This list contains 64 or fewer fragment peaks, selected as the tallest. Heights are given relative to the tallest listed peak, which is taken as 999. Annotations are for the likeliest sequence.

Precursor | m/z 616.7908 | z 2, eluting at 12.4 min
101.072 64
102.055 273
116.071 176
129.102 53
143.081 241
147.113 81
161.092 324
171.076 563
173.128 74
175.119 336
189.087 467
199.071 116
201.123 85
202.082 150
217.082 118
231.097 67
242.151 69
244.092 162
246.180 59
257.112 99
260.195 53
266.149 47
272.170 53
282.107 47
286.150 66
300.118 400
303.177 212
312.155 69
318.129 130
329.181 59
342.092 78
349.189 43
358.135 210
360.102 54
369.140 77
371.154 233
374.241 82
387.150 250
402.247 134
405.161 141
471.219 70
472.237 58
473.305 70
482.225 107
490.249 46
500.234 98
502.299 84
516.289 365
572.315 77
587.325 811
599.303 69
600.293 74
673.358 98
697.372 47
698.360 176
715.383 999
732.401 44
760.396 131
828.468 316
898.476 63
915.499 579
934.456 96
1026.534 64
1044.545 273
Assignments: y1 175.119, y2 272.170, y6 572.315, y7 673.358, y8 760.396, b3 360.102, b3-H2O 342.092, a1 102.055, a2 217.082
Likeliest peptide: EDDLSTGAATPR (prob. 0.85)
Formula: C49H81N15O22; Theoretical neutral mass: 1231.5681 Da; Mass error: -0.8 ppm; Bonds covered: 6 of 11; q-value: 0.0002; Protein: Maternal embryonic leucine zipper kinase (MELK, Q14680); Location: 378-389; Organism: Homo sapiens; Specificity: one end was not made by the enzyme; Order not fixed by the main ion series: E1-D3, G7-T10

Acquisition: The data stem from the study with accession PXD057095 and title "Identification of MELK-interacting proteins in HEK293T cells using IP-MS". Organism: Homo sapiens. The sample: strain: HEK293T; material: cell lysate; extract: anti-FLAG immunoprecipitate, 3×FLAG peptide eluate; time: 48 h after transfection. The digesting enzyme was trypsin. The fragmentation method was HCD, and the measurements were made on Q Exactive HF.